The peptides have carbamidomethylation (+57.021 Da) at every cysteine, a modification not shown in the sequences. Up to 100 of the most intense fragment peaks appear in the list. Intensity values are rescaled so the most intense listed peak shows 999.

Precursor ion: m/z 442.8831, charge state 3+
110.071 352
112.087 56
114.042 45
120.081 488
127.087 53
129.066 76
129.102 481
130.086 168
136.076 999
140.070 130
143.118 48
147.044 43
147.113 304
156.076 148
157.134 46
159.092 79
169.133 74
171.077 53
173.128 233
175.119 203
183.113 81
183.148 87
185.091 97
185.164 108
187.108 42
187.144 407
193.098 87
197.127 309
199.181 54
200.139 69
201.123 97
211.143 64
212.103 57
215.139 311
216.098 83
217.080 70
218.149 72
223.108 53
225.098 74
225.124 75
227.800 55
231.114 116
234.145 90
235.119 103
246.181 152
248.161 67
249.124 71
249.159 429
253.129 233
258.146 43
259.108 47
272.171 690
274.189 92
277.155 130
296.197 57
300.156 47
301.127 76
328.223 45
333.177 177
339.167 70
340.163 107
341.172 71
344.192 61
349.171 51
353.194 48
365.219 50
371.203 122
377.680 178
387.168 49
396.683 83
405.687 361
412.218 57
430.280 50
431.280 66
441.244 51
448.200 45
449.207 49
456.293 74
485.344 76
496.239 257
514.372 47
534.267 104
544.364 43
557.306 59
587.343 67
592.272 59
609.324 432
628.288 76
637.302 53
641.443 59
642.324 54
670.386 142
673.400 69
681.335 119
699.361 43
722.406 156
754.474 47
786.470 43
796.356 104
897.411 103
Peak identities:
  147.113 y1
  234.145 y2
  371.203 y3
  534.267 y4
  681.335 y5
  341.172 y5^2
  796.356 y6
  897.411 y7
  449.207 y7^2
  129.102 y1-H2O
  130.086 y1-NH3
  353.194 y3-H2O
  212.103 b2-H2O
  412.218 b4-H2O
  628.288 b6-H2O
  448.200 int. FYH
  110.071 imm. H
  120.081 imm. F
  136.076 imm. Y
Leading candidate: QTSLTDFYHSK
ID confidence: 99%
Alternative assignments: nothing close
Modified residues: none
Molecular formula: C59H87N15O20
Monoisotopic mass: 1325.6252 Da
Mass error: +1.7 ppm
Bonds covered: 7 of 10
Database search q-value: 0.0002
Further peaks fit a co-eluting peptide: YLLYGEK, charge 2, m/z 443.24; its peaks: b2 277.155, y3 333.177, y4 496.239, y5 609.324, y6 722.406

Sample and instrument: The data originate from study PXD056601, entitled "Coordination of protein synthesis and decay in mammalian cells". Origin (species): Mus musculus. Enzyme: trypsin. Instrument: Orbitrap Exploris 480; fragmentation: HCD.